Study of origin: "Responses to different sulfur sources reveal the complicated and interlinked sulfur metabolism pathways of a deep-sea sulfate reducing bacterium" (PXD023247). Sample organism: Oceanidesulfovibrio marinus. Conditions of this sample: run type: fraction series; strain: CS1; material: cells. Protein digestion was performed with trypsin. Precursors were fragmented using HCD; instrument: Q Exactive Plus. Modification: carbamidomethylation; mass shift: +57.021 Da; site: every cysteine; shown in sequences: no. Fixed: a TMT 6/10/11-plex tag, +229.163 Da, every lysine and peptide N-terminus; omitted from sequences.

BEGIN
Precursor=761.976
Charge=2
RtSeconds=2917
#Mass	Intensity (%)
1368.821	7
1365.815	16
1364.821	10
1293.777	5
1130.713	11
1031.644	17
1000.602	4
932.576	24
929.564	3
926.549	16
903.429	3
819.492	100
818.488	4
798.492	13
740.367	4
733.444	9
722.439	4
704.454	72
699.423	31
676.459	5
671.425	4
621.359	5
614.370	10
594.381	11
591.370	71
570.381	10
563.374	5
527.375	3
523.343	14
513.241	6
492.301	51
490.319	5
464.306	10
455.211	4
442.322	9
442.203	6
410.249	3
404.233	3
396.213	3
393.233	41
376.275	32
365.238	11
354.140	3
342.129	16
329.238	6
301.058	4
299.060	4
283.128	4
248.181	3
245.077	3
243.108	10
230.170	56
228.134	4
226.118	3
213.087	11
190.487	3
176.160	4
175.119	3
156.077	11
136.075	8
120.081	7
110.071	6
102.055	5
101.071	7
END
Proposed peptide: YVVLPQAFK (confidence 99%)
Formula: C69[13C]8H121N13[15N]2O16
Calculated mass: 1521.9325 Da
Backbone bonds with an ion: 8 of 8
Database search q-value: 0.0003
Protein match: Putative glutamine transport system permease protein GlnP (DQK91_19225, A0A6P1ZBD2)
Residues: 255-263
Protein's organism: Oceanidesulfovibrio marinus
Identified fragments:
mz,ion
101.071,imm Q
120.081,imm F
136.075,imm Y
226.118,internal PQ
230.170,cleaved tag
365.238,a1
376.275,y1
393.233,b1
410.249,y5++
464.306,a2
492.301,b2
523.343,y2
563.374,a3
591.370,b3
594.381,y3
676.459,a4
704.454,b4
722.439,y4
819.492,y5
929.564,b6
932.576,y6
1000.602,b7
1031.644,y7
1130.713,y8